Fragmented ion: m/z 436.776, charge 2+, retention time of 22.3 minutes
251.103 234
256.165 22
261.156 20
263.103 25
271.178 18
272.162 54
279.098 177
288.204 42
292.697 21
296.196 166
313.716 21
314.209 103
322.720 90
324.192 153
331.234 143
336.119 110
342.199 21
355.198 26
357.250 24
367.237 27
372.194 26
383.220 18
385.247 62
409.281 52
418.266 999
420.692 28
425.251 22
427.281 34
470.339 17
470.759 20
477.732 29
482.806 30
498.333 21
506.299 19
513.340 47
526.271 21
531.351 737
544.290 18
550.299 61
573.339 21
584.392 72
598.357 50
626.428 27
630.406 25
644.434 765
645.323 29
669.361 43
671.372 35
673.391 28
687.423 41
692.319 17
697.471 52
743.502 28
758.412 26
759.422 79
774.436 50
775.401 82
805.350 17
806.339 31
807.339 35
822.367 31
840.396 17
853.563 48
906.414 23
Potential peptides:
- EVLLSLAK (0.99)
PTMs: none
Calculated monoisotopic mass: 871.5379 Da
Bonds covered: 5 of 7
Source protein: 3-deoxy-manno-octulosonate cytidylyltransferase (kdsB, Q1DDB3)
Residues: 185-192
Taxon: Myxococcus xanthus
Interpreted peaks: 272.16 -> int(SLA) | 313.72 -> y6-H2O 2+ | 314.21 -> a3 | 322.72 -> y6 2+ | 324.19 -> b3-H2O | 331.23 -> y3 | 342.20 -> b3 | 385.25 -> int(LSLA) | 418.27 -> y4 | 513.34 -> y5-H2O | 531.35 -> y5 | 626.43 -> y6-H2O | 644.43 -> y6 | 743.50 -> y7

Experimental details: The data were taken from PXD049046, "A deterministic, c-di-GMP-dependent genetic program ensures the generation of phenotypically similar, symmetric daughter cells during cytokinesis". Organism(s): Myxococcus xanthus. Cells with biotin 100 µM and cephalexin 35 µg/ml for 4 h; RIPA lysis, streptavidin bead enrichment, on-bead trypsin digest, C18 desalting; nanoLC C18 40 min gradient, Orbitrap Exploris 480, data-dependent acquisition. Conditions of this sample: material: cells; treatment: biotin 100 µM and cephalexin 35 µg/ml; time: 4 h; medium: 1% CTT liquid medium; extract: streptavidin enrichment of biotinylated proteins, on-bead tryptic digest. The peptides come from proteins digested with trypsin. Note that the data were acquired on Orbitrap Exploris 480 with HCD fragmentation.